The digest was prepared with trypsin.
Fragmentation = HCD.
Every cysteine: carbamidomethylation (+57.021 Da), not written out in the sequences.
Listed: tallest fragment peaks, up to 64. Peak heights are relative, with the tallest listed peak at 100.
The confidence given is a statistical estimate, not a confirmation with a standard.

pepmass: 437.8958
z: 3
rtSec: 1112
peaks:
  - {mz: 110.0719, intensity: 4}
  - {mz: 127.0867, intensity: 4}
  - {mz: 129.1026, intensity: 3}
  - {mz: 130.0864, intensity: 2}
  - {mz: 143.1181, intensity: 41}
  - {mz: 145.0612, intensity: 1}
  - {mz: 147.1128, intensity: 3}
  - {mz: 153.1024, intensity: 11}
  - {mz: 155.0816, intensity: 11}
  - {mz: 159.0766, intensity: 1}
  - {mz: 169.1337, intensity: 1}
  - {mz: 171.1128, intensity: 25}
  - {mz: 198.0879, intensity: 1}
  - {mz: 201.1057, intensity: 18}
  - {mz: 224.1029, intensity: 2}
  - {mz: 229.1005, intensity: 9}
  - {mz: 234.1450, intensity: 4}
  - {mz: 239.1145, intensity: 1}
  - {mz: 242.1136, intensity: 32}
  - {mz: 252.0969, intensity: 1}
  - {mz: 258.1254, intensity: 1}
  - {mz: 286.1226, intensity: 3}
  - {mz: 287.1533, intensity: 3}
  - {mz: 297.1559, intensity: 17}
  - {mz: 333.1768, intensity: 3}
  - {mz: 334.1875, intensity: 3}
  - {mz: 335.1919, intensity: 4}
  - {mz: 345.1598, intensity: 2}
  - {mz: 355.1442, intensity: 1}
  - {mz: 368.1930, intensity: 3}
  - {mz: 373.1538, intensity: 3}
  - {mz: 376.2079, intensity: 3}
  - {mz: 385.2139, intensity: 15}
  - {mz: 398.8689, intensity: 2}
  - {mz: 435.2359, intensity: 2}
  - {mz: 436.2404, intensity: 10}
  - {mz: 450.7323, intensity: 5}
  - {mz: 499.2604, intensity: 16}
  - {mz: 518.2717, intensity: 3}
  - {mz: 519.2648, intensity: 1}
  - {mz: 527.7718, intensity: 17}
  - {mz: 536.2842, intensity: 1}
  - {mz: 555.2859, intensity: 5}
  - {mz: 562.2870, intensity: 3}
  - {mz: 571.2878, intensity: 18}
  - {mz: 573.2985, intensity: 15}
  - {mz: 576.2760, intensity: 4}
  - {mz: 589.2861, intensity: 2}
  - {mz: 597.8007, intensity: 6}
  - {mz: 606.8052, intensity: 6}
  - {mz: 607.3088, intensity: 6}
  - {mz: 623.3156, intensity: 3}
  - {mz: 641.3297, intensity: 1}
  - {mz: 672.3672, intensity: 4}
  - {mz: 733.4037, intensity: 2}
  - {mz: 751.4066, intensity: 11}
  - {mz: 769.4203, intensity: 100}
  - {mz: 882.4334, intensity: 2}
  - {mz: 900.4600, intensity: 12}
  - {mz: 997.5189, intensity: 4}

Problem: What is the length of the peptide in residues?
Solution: Residue count: 13.

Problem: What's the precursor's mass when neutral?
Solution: From (m/z − 1.00728) × 3 we get 1310.666 Da.

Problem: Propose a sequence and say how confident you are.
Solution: VASGPMPVHTTSK (99%)

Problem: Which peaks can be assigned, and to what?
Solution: y_1 147.1128; y_2 234.1450; y_3 335.1919; y_4 436.2404; y_5 573.2985; y_5++ 287.1533; y_6 672.3672; y_7 769.4203; y_7++ 385.2139; y_8 900.4600; y_8++ 450.7323; y_9 997.5189; y_9++ 499.2604; y_10++ 527.7718; y_11++ 571.2878; y_12++ 606.8052; b_2 171.1128; y_1-H2O 129.1026; y_1-NH3 130.0864; y_5-H2O 555.2859; y_7-H2O 751.4066; y_7-H2O++ 376.2079; y_11-H2O++ 562.2870; y_12-H2O++ 597.8007; b_2-H2O 153.1024; b_4-H2O 297.1559; a_2 143.1181; internal GP-CO 127.0867; internal SG 145.0612; internal GP 155.0816; internal AS 159.0766; internal PM-CO 201.1057; internal SGP-H2O 224.1029; internal PM 229.1005; internal HT 239.1145; internal SGP 242.1136; internal GPM 286.1226; internal PVH 334.1875; internal SGPM 373.1538; internal PVHT 435.2359; internal PVHTT 536.2842; internal PVHTTS 623.3156; H immonium 110.0719; y_12++ iso1 607.3088